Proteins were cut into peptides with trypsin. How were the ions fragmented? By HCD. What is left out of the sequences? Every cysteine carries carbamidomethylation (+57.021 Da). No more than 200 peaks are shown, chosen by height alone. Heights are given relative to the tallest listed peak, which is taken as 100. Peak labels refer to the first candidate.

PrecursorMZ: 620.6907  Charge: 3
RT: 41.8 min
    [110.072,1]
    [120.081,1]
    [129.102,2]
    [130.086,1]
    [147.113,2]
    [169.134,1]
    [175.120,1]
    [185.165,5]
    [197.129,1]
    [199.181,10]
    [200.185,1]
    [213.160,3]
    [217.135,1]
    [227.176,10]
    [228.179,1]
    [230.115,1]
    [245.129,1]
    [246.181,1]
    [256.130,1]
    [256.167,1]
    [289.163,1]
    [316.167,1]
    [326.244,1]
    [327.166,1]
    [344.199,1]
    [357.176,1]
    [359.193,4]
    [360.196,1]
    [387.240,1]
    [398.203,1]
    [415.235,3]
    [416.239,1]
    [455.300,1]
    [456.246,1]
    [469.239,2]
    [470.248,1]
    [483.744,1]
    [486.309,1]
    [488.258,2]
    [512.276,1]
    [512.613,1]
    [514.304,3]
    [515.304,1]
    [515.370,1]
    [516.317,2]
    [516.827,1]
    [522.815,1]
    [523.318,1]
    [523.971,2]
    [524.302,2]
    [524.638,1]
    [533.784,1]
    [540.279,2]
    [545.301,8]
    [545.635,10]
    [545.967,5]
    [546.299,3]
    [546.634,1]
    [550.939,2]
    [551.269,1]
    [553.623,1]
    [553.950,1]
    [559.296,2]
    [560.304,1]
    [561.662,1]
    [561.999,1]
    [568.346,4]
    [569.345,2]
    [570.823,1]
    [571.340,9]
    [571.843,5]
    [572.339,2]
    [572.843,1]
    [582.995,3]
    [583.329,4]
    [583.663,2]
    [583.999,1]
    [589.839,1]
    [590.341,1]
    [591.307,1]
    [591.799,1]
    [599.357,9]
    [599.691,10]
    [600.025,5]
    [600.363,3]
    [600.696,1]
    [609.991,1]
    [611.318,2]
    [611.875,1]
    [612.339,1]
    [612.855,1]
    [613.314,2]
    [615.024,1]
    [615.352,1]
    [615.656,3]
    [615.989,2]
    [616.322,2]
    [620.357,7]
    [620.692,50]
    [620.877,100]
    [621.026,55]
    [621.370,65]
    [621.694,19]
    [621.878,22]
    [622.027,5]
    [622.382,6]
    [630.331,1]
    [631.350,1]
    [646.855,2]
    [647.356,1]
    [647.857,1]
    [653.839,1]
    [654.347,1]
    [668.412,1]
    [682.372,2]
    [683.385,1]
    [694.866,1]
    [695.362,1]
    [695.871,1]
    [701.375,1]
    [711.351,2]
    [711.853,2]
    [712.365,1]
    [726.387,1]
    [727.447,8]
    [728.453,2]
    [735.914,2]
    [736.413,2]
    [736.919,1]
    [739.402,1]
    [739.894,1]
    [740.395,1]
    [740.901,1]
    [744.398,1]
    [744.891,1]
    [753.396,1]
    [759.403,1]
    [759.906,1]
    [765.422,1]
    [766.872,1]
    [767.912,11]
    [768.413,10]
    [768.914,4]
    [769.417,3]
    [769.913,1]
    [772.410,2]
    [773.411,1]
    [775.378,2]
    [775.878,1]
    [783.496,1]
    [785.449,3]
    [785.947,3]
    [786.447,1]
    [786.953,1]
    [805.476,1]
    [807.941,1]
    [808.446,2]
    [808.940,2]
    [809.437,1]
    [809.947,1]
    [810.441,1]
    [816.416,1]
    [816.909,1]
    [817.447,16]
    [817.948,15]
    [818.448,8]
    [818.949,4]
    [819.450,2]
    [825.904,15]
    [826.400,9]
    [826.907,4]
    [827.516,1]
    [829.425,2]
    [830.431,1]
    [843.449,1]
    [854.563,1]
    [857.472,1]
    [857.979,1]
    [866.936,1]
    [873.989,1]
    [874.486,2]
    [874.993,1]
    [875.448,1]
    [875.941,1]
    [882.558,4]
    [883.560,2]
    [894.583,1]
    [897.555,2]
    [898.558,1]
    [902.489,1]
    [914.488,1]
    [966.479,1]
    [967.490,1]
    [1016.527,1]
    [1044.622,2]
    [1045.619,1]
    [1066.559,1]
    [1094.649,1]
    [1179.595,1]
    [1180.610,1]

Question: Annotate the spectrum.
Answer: immonium H at 110.072, y1-H2O at 129.102, y1-NH3 at 130.086, y1 at 147.113, a2 at 199.181, a2 M+1 at 200.185, b2 at 227.176, b2 M+1 at 228.179, y2 at 246.181, b3 at 326.244, internal KLNV at 455.300, y8²⁺ at 483.744, y14³⁺ at 512.276, y14³⁺ M+1 at 512.613, b10²⁺ at 516.317, y15³⁺ at 545.301, y15³⁺ M+1 at 545.635, y15³⁺ M+2 at 545.967, y15³⁺ M+3 at 546.299, y5 at 568.346, y5 M+1 at 569.345, y16³⁺ at 582.995, y16³⁺ M+1 at 583.329, y16³⁺ M+2 at 583.663, y16³⁺ M+3 at 583.999, b11²⁺ at 589.839, b11²⁺ M+1 at 590.341, precursor-CH4SO³⁺ at 599.357, precursor-CH4SO³⁺ M+1 at 599.691, precursor-CH4SO³⁺ M+2 at 600.025, precursor-CH4SO³⁺ M+3 at 600.363, precursor³⁺ at 620.692, precursor³⁺ M+1 at 621.026, b12²⁺ at 646.855, b12²⁺ M+1 at 647.356, b12²⁺ M+2 at 647.857, y14-CH4SO²⁺ at 735.914, y14-CH4SO²⁺ M+1 at 736.413, y14-CH4SO²⁺ M+2 at 736.919, y13²⁺ at 739.402, y14-NH3²⁺ at 759.403, y14-NH3²⁺ M+1 at 759.906, y7-CH4SO at 765.422, y14²⁺ at 767.912, y14²⁺ M+1 at 768.413, y14²⁺ M+2 at 768.914, y14²⁺ M+3 at 769.417, y15-CH4SO²⁺ at 785.449, y15-CH4SO²⁺ M+1 at 785.947, y15-CH4SO²⁺ M+2 at 786.447, y15-CH4SO²⁺ M+3 at 786.953, b15²⁺ at 807.941, b15²⁺ M+1 at 808.446, y15-NH3²⁺ at 808.940, y15-NH3²⁺ M+1 at 809.437, y15²⁺ at 817.447, y15²⁺ M+1 at 817.948, y15²⁺ M+2 at 818.448, y15²⁺ M+3 at 818.949, y7 at 829.425, y7 M+1 at 830.431, b16²⁺ at 857.472, b16²⁺ M+1 at 857.979, y16²⁺ at 873.989, y16²⁺ M+1 at 874.486, y16²⁺ M+2 at 874.993, b9 at 894.583, y8-CH4SO at 902.489, y8 at 966.479, y8 M+1 at 967.490, y10 at 1179.595

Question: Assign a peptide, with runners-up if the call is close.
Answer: LLVGGKLNVHM[+15.9949]NPPQVK
Confidence: high